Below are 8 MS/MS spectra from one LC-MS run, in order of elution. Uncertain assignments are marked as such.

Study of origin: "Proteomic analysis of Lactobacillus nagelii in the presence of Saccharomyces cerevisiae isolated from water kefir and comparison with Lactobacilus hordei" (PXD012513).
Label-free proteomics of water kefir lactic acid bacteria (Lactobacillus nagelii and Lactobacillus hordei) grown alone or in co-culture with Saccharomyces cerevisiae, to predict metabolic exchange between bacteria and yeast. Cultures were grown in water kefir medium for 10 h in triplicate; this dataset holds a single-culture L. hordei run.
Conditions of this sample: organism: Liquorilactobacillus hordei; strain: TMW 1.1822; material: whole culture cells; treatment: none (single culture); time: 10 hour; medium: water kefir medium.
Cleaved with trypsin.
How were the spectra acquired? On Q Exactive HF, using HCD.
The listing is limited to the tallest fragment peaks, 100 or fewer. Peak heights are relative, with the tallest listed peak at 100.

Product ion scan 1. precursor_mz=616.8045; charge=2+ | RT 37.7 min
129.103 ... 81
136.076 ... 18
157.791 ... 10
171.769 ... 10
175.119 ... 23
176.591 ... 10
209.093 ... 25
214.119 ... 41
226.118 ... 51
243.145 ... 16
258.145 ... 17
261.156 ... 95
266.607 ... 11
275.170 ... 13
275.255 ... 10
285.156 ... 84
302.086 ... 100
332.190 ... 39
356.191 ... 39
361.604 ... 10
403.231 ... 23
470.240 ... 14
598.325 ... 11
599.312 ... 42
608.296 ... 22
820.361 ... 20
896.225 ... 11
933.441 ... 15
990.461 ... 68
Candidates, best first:
1. NKGIDNTWER: 0.90
Peaks accounted for:
y1 +R 175.12
y6 820.36
y7 +I 933.44
y8 +G 990.46
b2 +NK 243.15
b2-NH3 226.12
precursor-NH3++ 608.30

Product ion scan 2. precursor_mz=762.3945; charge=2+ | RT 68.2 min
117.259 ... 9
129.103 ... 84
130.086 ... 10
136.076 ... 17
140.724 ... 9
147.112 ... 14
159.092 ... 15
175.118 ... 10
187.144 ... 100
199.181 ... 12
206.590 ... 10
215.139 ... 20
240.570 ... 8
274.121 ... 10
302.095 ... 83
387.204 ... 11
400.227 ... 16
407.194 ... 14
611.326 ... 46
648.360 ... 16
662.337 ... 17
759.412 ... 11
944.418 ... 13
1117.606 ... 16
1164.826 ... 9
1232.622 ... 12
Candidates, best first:
1. KYDTQLLTNNWK: 0.90
Peaks accounted for:
y1 +K 147.11
y5 662.34
y9 1117.61
y10 +D 1232.62
b3 +KYD 407.19
y1-H2O 129.10
y1-NH3 130.09
imm. Y 136.08
imm. W 159.09

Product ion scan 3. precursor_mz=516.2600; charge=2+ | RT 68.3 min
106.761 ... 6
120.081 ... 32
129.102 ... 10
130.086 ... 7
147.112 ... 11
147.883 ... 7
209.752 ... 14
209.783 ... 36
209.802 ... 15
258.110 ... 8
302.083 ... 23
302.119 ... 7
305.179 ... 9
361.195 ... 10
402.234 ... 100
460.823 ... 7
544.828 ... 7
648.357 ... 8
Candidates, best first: not identified

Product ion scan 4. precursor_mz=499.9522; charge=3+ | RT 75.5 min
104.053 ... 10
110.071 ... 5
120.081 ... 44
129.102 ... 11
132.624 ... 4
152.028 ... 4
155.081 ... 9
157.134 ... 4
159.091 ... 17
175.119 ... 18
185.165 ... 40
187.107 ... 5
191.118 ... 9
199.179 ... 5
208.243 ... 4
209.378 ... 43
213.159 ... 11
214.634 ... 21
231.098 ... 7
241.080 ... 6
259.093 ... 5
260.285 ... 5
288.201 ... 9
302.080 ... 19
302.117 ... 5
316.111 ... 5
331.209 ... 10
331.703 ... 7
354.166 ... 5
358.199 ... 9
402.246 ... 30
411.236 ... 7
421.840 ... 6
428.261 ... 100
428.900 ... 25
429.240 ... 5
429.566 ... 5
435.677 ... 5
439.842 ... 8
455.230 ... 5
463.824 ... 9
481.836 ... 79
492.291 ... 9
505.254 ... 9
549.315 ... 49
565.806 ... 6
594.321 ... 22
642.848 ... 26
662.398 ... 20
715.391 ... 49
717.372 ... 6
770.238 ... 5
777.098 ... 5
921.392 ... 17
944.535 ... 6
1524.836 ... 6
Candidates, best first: unassigned

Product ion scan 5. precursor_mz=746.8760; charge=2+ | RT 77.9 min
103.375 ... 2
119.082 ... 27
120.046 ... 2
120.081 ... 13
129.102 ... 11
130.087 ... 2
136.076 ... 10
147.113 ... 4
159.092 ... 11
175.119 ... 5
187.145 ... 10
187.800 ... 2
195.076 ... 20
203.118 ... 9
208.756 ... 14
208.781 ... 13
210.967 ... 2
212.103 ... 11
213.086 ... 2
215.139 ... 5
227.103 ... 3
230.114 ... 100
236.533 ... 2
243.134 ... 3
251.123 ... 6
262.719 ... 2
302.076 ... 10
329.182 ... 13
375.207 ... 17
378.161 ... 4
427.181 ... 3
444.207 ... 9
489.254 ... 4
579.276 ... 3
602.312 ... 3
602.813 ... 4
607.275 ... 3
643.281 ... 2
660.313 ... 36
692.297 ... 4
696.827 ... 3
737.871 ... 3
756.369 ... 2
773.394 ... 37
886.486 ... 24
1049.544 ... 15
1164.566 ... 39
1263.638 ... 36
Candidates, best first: none found

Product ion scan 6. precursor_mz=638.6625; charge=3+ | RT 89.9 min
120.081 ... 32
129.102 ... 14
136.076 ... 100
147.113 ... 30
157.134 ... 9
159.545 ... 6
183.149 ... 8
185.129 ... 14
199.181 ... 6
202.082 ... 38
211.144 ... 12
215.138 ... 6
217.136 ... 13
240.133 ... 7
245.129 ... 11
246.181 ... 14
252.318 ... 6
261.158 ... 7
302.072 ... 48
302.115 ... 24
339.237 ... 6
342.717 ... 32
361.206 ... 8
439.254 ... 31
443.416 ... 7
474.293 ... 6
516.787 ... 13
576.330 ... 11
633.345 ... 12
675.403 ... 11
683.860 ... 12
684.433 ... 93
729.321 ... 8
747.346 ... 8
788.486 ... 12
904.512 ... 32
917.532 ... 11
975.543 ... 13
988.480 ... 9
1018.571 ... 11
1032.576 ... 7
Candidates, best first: unassigned

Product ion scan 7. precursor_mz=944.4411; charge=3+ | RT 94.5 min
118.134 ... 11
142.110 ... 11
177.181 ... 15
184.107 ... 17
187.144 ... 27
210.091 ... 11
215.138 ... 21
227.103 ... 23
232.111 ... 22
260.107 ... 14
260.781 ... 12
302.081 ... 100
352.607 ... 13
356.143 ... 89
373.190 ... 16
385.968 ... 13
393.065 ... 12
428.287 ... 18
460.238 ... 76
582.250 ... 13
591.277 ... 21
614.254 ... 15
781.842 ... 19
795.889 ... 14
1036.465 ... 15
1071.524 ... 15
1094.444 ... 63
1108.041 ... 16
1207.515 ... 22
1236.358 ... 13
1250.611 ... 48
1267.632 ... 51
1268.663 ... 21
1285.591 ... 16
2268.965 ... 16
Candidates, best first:
1. QMLQDLGREPTPEEIGAEMDMPTDK: 0.90
Peaks accounted for:
y4 460.24
y5 +M 591.28
y10 1094.44
y11 +I 1207.52
y14++ +PEE 781.84
b2 +QM 260.11
b3 +L 373.19
b9 1071.52
b23++ 1285.59
a2 232.11
internal-PEE 356.14

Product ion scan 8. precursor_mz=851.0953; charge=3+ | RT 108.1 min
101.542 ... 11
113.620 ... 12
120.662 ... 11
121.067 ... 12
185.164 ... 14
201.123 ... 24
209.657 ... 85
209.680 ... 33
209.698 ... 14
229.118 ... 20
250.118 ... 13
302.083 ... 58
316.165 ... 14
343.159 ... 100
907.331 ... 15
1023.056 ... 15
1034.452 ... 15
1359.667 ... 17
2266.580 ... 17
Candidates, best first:
1. VENLNDTTEKSKALESEIASSSAK: 0.55
Peaks accounted for:
b2 +VE 229.12
b3 +N 343.16
b12 1359.67
a2 201.12